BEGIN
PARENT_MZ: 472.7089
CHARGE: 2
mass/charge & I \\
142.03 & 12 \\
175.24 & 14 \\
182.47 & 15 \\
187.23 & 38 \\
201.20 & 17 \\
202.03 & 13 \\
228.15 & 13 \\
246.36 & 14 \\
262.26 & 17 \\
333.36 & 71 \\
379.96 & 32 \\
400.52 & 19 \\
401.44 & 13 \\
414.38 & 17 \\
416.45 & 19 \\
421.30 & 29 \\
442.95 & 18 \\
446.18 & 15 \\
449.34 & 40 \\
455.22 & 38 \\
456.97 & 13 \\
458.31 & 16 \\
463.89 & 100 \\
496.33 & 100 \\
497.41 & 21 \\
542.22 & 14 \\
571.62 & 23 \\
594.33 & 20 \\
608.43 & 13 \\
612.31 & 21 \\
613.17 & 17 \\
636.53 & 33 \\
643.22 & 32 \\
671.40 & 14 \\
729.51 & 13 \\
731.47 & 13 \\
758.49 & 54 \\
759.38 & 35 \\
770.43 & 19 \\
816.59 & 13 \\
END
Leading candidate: ADDFYASR
Reliability: 0.99
PTMs: none | Calculated mass: 943.4036 Da | Mass error: -0.3 ppm | Measured neutral mass: 943.403 Da
Assignments: 463.89: prec-H2O++ | 496.33: y4+ | 333.36: y3+ | 758.49: y6+ | 449.34: b4+ | 187.23: b2+ | 379.96: y6++ | 421.30: a4+ | 497.41: y4+ isotope | 612.31: b5+ | 594.33: b5-H2O+ | 770.43: b7+ | 262.26: y2+ | 175.24: y1+

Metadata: Species in the dataset: Bathymodiolus thermophilus and Bathymodiolus azoricus. Sample conditions: material: gill tissue. Proteolytic enzyme: trypsin. Low-resolution MS/MS; allow 0.5 m/z on fragment masses.